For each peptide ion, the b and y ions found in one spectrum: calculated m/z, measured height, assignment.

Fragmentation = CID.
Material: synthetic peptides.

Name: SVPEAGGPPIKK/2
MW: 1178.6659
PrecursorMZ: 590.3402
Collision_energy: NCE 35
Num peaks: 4
497.290 100 y10 2+
696.440 3 y7
767.477 4 y8
993.573 5 y10

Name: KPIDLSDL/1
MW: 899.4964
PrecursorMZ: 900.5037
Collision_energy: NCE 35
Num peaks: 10
334.161 1 y3
339.239 11 b3
447.245 1 y4
454.266 21 b4
562.272 3 y5
567.350 40 b5
654.382 34 b6
675.356 12 y6
769.409 100 b7
772.409 29 y7

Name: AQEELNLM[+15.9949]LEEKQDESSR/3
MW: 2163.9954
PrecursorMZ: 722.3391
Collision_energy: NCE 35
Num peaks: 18
329.146 3 b3
425.207 1 y7 2+
458.188 2 b4
478.226 3 y4
489.728 1 y8 2+
554.249 2 y9 2+
571.272 2 b5
593.253 2 y5
610.791 3 y10 2+
684.309 5 y11 2+
685.315 2 b6
740.851 4 y12 2+
798.399 15 b7
844.396 1 b14 2+
854.415 12 y14 2+
918.936 23 y15 2+
945.435 1 b8
983.457 100 y16 2+

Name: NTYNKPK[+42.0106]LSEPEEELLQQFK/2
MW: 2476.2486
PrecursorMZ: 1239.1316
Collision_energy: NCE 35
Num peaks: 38
379.161 3 b3
422.240 4 y3
493.204 4 b4
550.298 6 y4
621.299 4 b5
663.382 8 y5
718.352 1 b6
776.466 9 y6
786.881 4 b13 2+
888.457 9 b7
905.509 9 y7
907.944 2 b15 2+
928.986 6 y15 2+
964.486 2 b16 2+
993.033 25 y16 2+
1001.541 17 b8
1028.515 2 b17 2+
1034.552 9 y8
1050.055 21 y17 2+
1088.573 7 b9
1092.545 6 b18 2+
1131.586 17 y18 2+
1163.594 2 y9
1166.079 5 b19 2+
1182.110 13 y19 2+
1217.616 33 b10
1260.647 66 y10
1389.690 17 y11
1443.711 5 b12
1476.722 44 y12
1572.754 6 b13
1589.806 20 y13
1701.797 5 b14
1759.911 4 y14
1814.881 6 b15
1856.964 100 y15
1927.965 7 b16
1985.059 2 y16

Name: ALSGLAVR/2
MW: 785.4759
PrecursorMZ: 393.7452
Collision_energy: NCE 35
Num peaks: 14
175.119 2 y1
185.128 29 b2
272.160 6 b3
274.187 6 y2
301.685 6 y6 2+
329.182 2 b4
345.224 14 y3
358.227 2 y7 2+
442.266 10 b5
458.309 4 y4
513.303 4 b6
515.330 12 y5
602.362 100 y6
612.372 2 b7

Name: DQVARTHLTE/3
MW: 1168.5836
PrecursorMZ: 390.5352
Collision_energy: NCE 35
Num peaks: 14
148.060 10 y1
244.093 30 b2
249.108 6 y2
285.653 1 b5 2+
336.177 4 b6 2+
343.161 7 b3
362.192 4 y3
378.704 57 y6 2+
404.707 12 b7 2+
414.198 34 b4
461.249 7 b8 2+
463.756 100 y8 2+
511.773 47 b9 2+
527.786 2 y9 2+

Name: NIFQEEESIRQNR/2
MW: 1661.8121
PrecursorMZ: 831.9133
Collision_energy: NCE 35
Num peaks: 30
289.162 7 y2
375.203 30 b3
387.222 23 y6 2+
417.220 40 y3
451.744 20 y7 2+
503.261 17 b4
516.265 97 y8 2+
573.322 30 y4
580.786 13 y9 2+
623.807 10 b10 2+
632.304 30 b5
644.816 20 y10 2+
686.406 17 y5
687.836 3 b11 2+
718.350 93 y11 2+
744.857 30 b12 2+
761.346 30 b6
773.438 100 y6
774.892 43 y12 2+
890.389 10 b7
902.480 50 y7
977.421 7 b8
1031.523 37 y8
1090.505 3 b9
1160.565 10 y9
1246.606 43 b10
1288.624 3 y10
1374.665 17 b11
1435.692 7 y11
1488.708 67 b12

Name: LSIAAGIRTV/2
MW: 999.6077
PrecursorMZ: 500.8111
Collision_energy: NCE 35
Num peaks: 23
201.123 46 b2
219.134 11 y2
273.174 2 y5 2+
308.692 8 y6 2+
314.207 8 b3
344.211 4 y7 2+
375.235 31 y3
385.245 26 b4
391.748 6 b8 2+
400.753 29 y8 2+
442.272 15 b9 2+
444.269 6 y9 2+
456.282 32 b5
488.319 35 y4
513.303 9 b6
545.341 100 y5
616.378 56 y6
626.387 11 b7
687.415 41 y7
782.488 21 b8
800.499 86 y8
883.536 4 b9
887.531 2 y9

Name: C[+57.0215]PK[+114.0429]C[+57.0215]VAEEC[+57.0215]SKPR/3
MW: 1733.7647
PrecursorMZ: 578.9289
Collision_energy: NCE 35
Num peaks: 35
175.119 2 y1
200.637 6 y3 2+
244.153 2 y4 2+
258.091 6 b2
272.172 40 y2
324.168 37 y5 2+
330.633 11 b4 2+
380.167 15 b5 2+
388.690 59 y6 2+
400.267 11 y3
415.686 9 b6 2+
453.211 29 y7 2+
480.207 13 b7 2+
487.299 64 y4
488.729 81 y8 2+
500.229 34 b3
538.264 54 y9 2+
544.729 16 b8 2+
618.279 83 y10 2+
624.744 11 b9 2+
647.329 56 y5
660.259 20 b4
668.260 10 b10 2+
732.307 18 b11 2+
739.348 100 y11 2+
759.328 48 b5
776.372 35 y6
780.834 6 b12 2+
787.874 13 y12 2+
830.365 13 b6
905.415 23 y7
959.407 15 b7
976.452 9 y8
1088.450 7 b8
1335.513 1 b10

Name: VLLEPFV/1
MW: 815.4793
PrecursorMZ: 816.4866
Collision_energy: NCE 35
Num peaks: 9
265.155 8 y2
326.244 4 b3
362.207 100 y3
455.286 26 b4
491.250 10 y4
552.339 4 b5
604.334 9 y5
699.408 32 b6
717.418 4 y6

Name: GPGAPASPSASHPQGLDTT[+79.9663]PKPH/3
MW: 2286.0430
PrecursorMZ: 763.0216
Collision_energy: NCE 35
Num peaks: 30
253.130 10 y2
283.140 20 b4
380.193 1 b5
451.230 3 b6
478.277 14 y4
509.241 1 b12 2+
538.262 3 b7
557.767 2 b13 2+
587.269 3 y10 2+
621.797 2 b14 2+
635.795 9 y11 2+
650.307 1 b15 2+
704.324 3 y12 2+
706.849 4 b16 2+
722.347 1 b9
747.840 1 y13 2+
793.384 1 b10
826.875 5 y15 2+
875.366 19 y7
905.394 2 b19 2+
918.917 5 y17 2+
953.920 24 b20 2+
954.436 37 y18 2+
1002.962 100 y19 2+
1017.475 18 b12
1038.481 1 y20 2+
1045.471 1 y9
1066.992 4 y21 2+
1270.583 2 y11
1527.719 1 b17

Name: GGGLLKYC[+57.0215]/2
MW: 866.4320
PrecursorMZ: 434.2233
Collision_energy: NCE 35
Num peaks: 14
172.072 2 b3
179.048 5 y1
285.156 36 b4
342.112 10 y2
348.691 2 y5 2+
377.202 14 y6 2+
398.240 30 b5
405.713 3 y7 2+
470.207 34 y3
526.335 5 b6
583.291 100 y4
689.398 10 b7
696.375 3 y5
753.396 6 y6

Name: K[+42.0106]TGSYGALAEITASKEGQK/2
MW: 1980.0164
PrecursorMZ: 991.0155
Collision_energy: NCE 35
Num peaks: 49
329.182 3 b3
332.193 4 y3
416.214 3 b4
446.232 1 b9 2+
461.235 10 y4
481.269 1 y9 2+
545.791 4 y10 2+
567.295 1 b11 2+
579.277 6 b5
581.309 5 y11 2+
589.330 16 y5
617.819 8 b12 2+
637.851 2 y12 2+
653.338 4 b13 2+
673.370 4 y13 2+
676.362 36 y6
696.854 3 b14 2+
701.880 3 y14 2+
707.336 9 b7
747.400 36 y7
760.901 7 b15 2+
783.412 11 y15 2+
820.420 11 b8
825.423 2 b16 2+
826.928 10 y16 2+
848.447 72 y8
853.933 3 b17 2+
855.439 45 y17 2+
891.457 8 b9
905.963 7 y18 2+
917.963 6 b18 2+
961.531 50 y9
1020.500 14 b10
1090.574 55 y10
1133.584 8 b11
1161.611 100 y11
1234.631 7 b12
1274.695 41 y12
1305.668 5 b13
1345.732 16 y13
1392.701 3 b14
1402.754 65 y14
1520.796 5 b15
1565.817 17 y15
1649.838 15 b16
1652.849 7 y16
1706.859 3 b17
1709.870 10 y17
1834.918 3 b18